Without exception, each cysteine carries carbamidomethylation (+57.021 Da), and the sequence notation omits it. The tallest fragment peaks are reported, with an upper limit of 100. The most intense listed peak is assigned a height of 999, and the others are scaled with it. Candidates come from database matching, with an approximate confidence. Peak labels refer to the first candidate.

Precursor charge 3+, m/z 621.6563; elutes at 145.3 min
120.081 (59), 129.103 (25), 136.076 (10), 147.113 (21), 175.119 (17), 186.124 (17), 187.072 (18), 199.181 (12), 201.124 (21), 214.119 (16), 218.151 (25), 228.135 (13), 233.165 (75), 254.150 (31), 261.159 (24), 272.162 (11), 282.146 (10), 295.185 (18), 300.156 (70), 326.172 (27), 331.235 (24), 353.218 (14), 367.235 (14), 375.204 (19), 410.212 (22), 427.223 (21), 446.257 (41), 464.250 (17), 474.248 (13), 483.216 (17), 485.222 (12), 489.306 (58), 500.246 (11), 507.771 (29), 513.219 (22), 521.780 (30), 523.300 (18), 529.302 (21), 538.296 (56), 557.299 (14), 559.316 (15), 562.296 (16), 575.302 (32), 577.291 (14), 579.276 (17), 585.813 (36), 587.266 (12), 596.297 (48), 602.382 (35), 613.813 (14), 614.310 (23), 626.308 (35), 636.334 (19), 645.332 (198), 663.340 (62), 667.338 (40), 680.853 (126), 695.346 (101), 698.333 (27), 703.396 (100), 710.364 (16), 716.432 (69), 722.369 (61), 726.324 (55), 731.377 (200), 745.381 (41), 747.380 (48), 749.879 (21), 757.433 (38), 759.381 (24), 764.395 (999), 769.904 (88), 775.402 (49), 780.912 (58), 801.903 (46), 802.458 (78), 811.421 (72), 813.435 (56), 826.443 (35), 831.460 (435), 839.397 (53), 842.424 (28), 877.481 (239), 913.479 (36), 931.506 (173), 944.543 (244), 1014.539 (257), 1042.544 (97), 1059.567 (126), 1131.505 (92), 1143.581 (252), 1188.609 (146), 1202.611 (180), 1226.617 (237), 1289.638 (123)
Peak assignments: 175.119 = y1; 538.296 = y4; 667.338 = y5; 764.395 = y6; 877.481 = y7; 1014.539 = y8; 507.771 = y8²⁺; 1143.581 = y9; 695.346 = y11²⁺; 801.903 = y13²⁺; 261.159 = b2; 375.204 = b3; 663.340 = b11²⁺; 1226.617 = y10-CH4SO; 769.904 = y13-CH4SO²⁺; 233.165 = a2; 427.223 = internal PETV; 120.081 = imm. F; 136.076 = imm. Y
Candidate: FLNVVM[Oxidation]EHIPETVYR
Match confidence: very strong, 99%
Molecular formula: C85H131N21O24S
Calculated mass: 1861.9397 Da
Error: +4.0 ppm
Source protein: CMGC kinase, GSK family TgPK3 (BN1205_081010, B9Q1F6)
Residues: 122-136
Species: Toxoplasma gondii
Observed mass: 1861.947 Da
Order not shown by the fragments: F1-L2, V5-M6, T12-Y14

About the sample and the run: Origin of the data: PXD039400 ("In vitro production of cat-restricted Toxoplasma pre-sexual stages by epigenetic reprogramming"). Species listed for the study: Homo sapiens and Toxoplasma gondii RH. The sample: strain: RH AP2XII-1 mAID / AP2XI-2 mAID; material: infected human foreskin fibroblast cells; genotype: AP2XII-1 and AP2XI-2 conditional double knockdown (auxin-inducible degron); treatment: indole-3-acetic acid (AP2 depletion); time: 48 h; medium: DMEM with 10% fetal bovine serum. Cleavage enzyme: trypsin. The instrument used was Q Exactive HF.